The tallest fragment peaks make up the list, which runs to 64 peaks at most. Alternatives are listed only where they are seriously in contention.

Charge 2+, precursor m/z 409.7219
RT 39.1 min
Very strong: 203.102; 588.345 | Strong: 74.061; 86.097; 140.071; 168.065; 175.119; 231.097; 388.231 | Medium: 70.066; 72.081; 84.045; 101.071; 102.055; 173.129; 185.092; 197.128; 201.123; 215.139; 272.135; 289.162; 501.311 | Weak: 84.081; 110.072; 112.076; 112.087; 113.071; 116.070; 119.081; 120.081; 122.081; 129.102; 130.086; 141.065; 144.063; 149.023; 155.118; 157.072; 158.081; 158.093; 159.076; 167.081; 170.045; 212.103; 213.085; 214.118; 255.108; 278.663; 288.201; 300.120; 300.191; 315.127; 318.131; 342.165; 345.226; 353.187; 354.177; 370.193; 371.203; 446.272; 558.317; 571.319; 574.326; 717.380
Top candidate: TEVNSLR
Probability: 85%
Other candidates: none
Explained intensity: 55%; Bonds covered: 4 of 6; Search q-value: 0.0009; Species: Homo sapiens
Ions assigned: 72.081 Imm-V, 74.061 a1, 84.045 Imm-E-H2O, 86.097 Imm-L/I, 102.055 Imm-E, 112.087 Imm-R-NH3, 158.093 y1-NH3, 173.129 int. SL-CO, 175.119 y1, 201.123 int. SL, 203.102 a2, 213.085 b2-H2O, 214.118 int. VN, 231.097 b2, 288.201 y2, 571.319 y5-NH3, 588.345 y5, 717.380 y6

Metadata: This sample is of Homo sapiens origin. Sample details: strain: MV4-11; material: nuclear extract of leukemia cells; treatment: anti-BRD4 pull-down; extract: BRD4 immunopurification, on-bead digest. Digestion enzyme: trypsin. Data were collected with HCD fragmentation on Q Exactive.